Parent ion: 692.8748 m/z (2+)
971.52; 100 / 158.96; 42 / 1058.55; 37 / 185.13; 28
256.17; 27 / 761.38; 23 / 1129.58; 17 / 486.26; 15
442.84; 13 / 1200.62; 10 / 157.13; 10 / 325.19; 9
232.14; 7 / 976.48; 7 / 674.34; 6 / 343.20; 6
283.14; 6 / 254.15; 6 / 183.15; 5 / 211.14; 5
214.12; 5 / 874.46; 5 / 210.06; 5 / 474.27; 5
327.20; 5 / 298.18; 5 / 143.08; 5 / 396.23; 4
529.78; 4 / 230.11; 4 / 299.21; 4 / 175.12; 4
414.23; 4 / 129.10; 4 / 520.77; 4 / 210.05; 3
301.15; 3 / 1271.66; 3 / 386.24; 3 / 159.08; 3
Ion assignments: 143.08 = internal-AA, 157.13 = a2, 159.08 = internal-AS, 175.12 = y1, 183.15 = internal-PL-CO, 185.13 = b2, 211.14 = internal-PL, 214.12 = internal-AAA, 230.11 = internal-AAS, 232.14 = y2, 256.17 = b3, 298.18 = internal-SPL, 299.21 = a4, 301.15 = internal-AAAS, 327.20 = b4, 386.24 = a5, 396.23 = b5-H2O, 414.23 = b5, 474.27 = y4, 486.26 = y9^2, 520.77 = y10-H2O^2, 529.78 = y10^2, 674.34 = y6, 761.38 = y7, 874.46 = y8, 971.52 = y9, 1058.55 = y10, 1129.58 = y11, 1200.62 = y12, 1271.66 = y13
Match: LAAASPLSAELEGR, probability 0.99
Chemical formula: C59H101N17O21; Bonds covered: 11 of 13; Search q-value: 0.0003; Organism: Nitrososphaera viennensis; Observed mass: 1383.735 Da

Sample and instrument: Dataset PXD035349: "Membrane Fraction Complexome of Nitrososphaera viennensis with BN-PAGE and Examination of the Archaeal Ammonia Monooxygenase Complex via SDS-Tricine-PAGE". The biological material was derived from Nitrososphaera viennensis EN76. Protein digestion was performed with trypsin. The experiment used Q Exactive HF as its mass spectrometer. These are deconvoluted peaks, so an ion of higher charge, the precursor included, can appear at its 1+ m/z.